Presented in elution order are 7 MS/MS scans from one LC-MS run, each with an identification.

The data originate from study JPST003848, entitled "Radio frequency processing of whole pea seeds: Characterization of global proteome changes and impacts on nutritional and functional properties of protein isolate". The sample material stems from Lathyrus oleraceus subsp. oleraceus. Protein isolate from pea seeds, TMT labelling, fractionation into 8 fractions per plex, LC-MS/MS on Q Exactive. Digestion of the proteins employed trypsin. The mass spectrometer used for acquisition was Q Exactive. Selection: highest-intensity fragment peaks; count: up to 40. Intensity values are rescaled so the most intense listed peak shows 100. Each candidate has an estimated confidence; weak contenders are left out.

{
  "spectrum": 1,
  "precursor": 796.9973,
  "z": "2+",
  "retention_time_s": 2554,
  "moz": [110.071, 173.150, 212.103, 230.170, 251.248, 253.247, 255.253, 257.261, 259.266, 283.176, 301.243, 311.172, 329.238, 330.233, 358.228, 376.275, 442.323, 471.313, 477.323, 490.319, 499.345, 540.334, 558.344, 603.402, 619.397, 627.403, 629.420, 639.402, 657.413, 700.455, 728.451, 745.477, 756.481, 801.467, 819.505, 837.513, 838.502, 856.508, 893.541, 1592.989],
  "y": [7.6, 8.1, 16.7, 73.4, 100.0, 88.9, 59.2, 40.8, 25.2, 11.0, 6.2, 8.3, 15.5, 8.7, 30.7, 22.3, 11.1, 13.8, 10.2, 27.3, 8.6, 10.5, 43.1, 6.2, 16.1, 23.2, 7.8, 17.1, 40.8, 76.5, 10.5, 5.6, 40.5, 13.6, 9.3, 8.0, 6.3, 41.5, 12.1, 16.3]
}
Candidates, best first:
  (tmt)-QLSVVHPINK(tmt) (prob. 99%)
Formula: C67[13C]8H127N17[15N]2O18
Assigned peaks: 376.275 -> y1 +K(tmt); 490.319 -> y2 +N; 603.402 -> y3 +I; 700.455 -> y4 +P; 837.513 -> y5 +H; 358.228 -> b1 +(tmt)-Q; 471.313 -> b2 +L; 558.344 -> b3 +S; 657.413 -> b4 +V; 756.481 -> b5 +V; 893.541 -> b6 +H; 540.334 -> b3-18; 639.402 -> b4-18; 330.233 -> a1; 629.420 -> a4; 1592.989 -> p; 110.071 -> Imm-H; 230.170 -> tag ion

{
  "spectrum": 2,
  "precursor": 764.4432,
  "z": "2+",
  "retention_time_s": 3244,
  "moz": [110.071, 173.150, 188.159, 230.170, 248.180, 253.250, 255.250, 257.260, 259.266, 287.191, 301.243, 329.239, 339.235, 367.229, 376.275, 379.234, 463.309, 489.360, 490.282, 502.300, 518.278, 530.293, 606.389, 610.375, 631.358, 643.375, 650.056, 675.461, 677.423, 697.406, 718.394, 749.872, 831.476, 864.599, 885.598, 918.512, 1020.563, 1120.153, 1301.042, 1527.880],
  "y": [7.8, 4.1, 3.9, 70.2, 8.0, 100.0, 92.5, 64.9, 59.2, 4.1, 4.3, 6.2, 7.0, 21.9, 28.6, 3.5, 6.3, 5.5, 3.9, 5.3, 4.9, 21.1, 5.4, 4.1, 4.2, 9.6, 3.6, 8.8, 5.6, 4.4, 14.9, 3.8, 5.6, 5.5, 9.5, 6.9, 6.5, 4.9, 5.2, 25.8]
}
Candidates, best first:
  (tmt)-GSGSLSISFSK(tmt) (prob. 90%)
Formula: C62[13C]8H116N14[15N]2O21
Assigned peaks: 376.275 -> y1 +K(tmt); 463.309 -> y2 +S; 610.375 -> y3 +F; 697.406 -> y4 +S; 287.191 -> b1 +(tmt)-G; 518.278 -> b4 +SGS; 631.358 -> b5 +L; 718.394 -> b6 +S; 831.476 -> b7 +I; 918.512 -> b8 +S; 490.282 -> a4; 1527.880 -> p; 230.170 -> tag ion

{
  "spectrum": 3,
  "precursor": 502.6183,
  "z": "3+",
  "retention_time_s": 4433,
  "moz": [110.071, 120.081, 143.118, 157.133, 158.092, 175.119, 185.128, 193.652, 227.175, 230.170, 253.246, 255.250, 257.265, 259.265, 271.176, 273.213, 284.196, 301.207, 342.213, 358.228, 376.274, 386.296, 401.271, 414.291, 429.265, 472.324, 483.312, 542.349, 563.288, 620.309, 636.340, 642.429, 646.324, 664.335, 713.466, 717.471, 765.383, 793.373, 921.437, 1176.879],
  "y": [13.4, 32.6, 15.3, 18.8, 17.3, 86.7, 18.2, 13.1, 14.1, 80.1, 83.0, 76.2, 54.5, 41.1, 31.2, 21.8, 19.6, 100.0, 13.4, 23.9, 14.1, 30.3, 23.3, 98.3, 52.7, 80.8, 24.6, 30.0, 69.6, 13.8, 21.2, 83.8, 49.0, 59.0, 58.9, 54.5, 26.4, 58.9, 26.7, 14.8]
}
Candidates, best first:
  [+229.1629]-AIC[+45.9877]TEAGLLALR (prob. 90%)
Assigned peaks: 175.119 -> y1 +R; 472.324 -> y4 +LAL; 642.429 -> y6 +GL; 713.466 -> y7 +A; 301.207 -> b1 +[+229.1629]-A; 414.291 -> b2 +I; 563.288 -> b3 +C[+45.9877]; 664.335 -> b4 +T; 793.373 -> b5 +E; 921.437 -> b7 +AG; 158.092 -> y1-17; 271.176 -> y2-17; 342.213 -> y3-17; 646.324 -> b4-18; 273.213 -> a1; 386.296 -> a2; 636.340 -> a4; 765.383 -> a5; 157.133 -> internal LA-28; 185.128 -> internal LA; 227.175 -> internal LL; 284.196 -> internal GLL; 230.170 -> tag ion

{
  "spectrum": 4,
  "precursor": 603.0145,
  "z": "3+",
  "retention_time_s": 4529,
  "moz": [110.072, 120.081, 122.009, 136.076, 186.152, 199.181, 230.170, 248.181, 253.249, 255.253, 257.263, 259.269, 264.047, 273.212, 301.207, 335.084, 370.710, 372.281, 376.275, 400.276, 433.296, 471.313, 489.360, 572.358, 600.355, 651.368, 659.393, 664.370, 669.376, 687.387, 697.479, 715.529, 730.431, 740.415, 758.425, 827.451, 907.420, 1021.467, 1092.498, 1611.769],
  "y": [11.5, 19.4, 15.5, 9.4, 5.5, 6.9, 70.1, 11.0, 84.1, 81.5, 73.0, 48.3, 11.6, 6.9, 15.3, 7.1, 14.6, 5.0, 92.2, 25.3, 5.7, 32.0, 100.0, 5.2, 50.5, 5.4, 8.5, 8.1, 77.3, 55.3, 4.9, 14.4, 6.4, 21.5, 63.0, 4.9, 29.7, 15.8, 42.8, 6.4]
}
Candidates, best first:
  [+229.1629]-AVAESAC[+45.9877]NALLLK[+229.1629] (prob. 90%)
Assigned peaks: 376.275 -> y1 +K[+229.1629]; 489.360 -> y2 +L; 715.529 -> y4 +LL; 301.207 -> b1 +[+229.1629]-A; 400.276 -> b2 +V; 471.313 -> b3 +A; 600.355 -> b4 +E; 687.387 -> b5 +S; 758.425 -> b6 +A; 907.420 -> b7 +C[+45.9877]; 1021.467 -> b8 +N; 1092.498 -> b9 +A; 669.376 -> b5-18; 740.415 -> b6-18; 273.212 -> a1; 372.281 -> a2; 572.358 -> a4; 659.393 -> a5; 730.431 -> a6; 264.047 -> internal C[+45.9877]N; 335.084 -> internal AC[+45.9877]N; 230.170 -> tag ion

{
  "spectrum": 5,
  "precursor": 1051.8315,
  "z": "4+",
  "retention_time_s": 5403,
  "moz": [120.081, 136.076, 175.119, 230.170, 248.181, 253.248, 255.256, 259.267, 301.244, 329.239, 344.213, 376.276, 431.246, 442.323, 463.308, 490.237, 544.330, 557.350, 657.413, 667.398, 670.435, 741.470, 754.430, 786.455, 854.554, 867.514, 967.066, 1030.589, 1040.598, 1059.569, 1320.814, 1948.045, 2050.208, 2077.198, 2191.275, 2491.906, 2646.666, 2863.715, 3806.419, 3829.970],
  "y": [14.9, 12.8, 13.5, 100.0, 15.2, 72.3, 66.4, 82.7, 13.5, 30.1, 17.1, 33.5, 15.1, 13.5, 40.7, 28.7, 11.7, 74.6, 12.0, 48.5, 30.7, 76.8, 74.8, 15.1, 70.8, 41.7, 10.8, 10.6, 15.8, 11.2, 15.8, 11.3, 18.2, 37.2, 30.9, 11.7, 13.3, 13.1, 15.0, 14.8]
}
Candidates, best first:
  (tmt)-VLDLAIPVNRPGQLQSFLLSGNQNQQNYLSGFSK(tmt) (prob. 90%)
Formula: C183[13C]8H305N49[15N]2O55
Assigned peaks: 376.276 -> y1 +K(tmt); 463.308 -> y2 +S; 667.398 -> y4 +GF; 754.430 -> y5 +S; 867.514 -> y6 +L; 329.239 -> b1 +(tmt)-V; 442.323 -> b2 +L; 557.350 -> b3 +D; 670.435 -> b4 +L; 741.470 -> b5 +A; 854.554 -> b6 +I; 1320.814 -> b10; 2191.275 -> b18; 301.244 -> a1; 120.081 -> Imm-F; 136.076 -> Imm-Y; 230.170 -> tag ion

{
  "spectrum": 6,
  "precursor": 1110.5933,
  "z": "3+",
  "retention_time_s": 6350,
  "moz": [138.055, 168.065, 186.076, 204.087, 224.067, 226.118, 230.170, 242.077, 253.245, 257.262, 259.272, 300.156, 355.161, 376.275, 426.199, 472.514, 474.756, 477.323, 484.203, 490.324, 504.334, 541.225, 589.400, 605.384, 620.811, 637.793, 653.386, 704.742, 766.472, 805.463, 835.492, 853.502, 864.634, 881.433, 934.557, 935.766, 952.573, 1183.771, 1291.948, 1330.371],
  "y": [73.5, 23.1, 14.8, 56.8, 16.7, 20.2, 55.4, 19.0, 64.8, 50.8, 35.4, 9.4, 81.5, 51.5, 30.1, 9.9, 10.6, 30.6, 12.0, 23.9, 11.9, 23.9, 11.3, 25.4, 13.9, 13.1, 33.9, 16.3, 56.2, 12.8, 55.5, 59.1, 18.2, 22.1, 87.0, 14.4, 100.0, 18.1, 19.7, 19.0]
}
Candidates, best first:
  [+229.1629]-IFYLSVPQEALLDVSSC[+45.9877]LASNAQTQK[+229.1629] (prob. 90%)
Assigned peaks: 376.275 -> y1 +K[+229.1629]; 504.334 -> y2 +Q; 605.384 -> y3 +T; 490.324 -> b2 +[+229.1629]-IF; 653.386 -> b3 +Y; 766.472 -> b4 +L; 853.502 -> b5 +S; 952.573 -> b6 +V; 835.492 -> b5-18; 934.557 -> b6-18; 355.161 -> internal PQE; 426.199 -> internal PQEA; 230.170 -> tag ion

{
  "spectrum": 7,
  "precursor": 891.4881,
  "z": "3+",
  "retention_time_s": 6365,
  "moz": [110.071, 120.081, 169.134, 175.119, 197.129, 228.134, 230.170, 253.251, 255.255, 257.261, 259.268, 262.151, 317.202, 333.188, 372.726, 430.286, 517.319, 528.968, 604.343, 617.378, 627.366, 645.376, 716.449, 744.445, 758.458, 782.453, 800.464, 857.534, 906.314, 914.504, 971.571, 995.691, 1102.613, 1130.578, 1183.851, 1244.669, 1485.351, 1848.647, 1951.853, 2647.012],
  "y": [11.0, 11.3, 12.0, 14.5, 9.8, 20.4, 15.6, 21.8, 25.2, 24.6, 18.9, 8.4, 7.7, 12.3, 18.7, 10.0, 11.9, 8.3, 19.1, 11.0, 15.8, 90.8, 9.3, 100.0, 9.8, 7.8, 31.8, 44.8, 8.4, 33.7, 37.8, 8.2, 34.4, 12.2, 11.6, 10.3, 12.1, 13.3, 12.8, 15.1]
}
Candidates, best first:
  (tmt)-SLSQVLNMVDLLTDNPVLSAASR (prob. 99%)
Formula: C112[13C]4H199N30[15N]O38S
Assigned peaks: 175.119 -> y1 +R; 262.151 -> y2 +S; 333.188 -> y3 +A; 604.343 -> y6 +LSA; 800.464 -> y8 +PV; 914.504 -> y9 +N; 1130.578 -> y11 +TD; 317.202 -> b1 +(tmt)-S; 430.286 -> b2 +L; 517.319 -> b3 +S; 645.376 -> b4 +Q; 744.445 -> b5 +V; 857.534 -> b6 +L; 971.571 -> b7 +N; 1102.613 -> b8 +M; 782.453 -> y8-18; 627.366 -> b4-18; 617.378 -> a4; 716.449 -> a5; 169.134 -> internal PV-28; 197.129 -> internal PV; 228.134 -> internal QV; 230.170 -> tag ion